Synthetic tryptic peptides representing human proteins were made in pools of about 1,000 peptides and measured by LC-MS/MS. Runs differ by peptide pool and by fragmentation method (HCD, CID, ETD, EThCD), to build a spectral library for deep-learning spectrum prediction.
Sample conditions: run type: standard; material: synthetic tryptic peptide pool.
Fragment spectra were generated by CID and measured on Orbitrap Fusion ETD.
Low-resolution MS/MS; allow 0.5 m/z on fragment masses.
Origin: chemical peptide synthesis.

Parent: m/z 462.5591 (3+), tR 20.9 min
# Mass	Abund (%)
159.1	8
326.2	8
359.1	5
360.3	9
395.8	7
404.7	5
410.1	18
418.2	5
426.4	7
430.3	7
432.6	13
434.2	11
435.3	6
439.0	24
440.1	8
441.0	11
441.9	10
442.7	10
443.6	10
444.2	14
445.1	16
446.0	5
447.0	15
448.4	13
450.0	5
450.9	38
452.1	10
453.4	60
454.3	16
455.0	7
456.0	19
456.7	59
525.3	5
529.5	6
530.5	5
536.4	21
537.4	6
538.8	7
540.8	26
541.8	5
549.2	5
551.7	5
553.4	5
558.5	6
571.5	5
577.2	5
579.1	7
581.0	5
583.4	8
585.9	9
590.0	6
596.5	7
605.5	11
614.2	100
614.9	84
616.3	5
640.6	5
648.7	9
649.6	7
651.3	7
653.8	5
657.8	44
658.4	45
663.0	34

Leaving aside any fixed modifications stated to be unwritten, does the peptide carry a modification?
No modifications to list.

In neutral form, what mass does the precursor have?
Taking the proton mass 1.00728 off the m/z and then multiplying by 3 gives 1384.655 Da.

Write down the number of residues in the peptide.
13 amino acid residues.

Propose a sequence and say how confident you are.
ASGVHGPEGFHYK (high)

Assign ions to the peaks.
[(651.3, "y5"), (326.2, "y5^2"), (536.4, "y9^2"), (585.9, "y10^2"), (614.2, "y11^2"), (410.1, "y11^3"), (657.8, "y12^2"), (159.1, "b2"), (452.1, "b5"), (538.8, "b11^2"), (434.2, "b5-H2O"), (439.0, "y12^3 or y7^2"), (456.7, "precursor-H2O^3")]

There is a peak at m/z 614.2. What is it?
m/z 614.2: y11^2, the last 11 residues (GVHGPEGFHYK), charge 2+.

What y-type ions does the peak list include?
y5, y9, y10, y11 and y12.

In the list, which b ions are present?
b2, b5 and b11.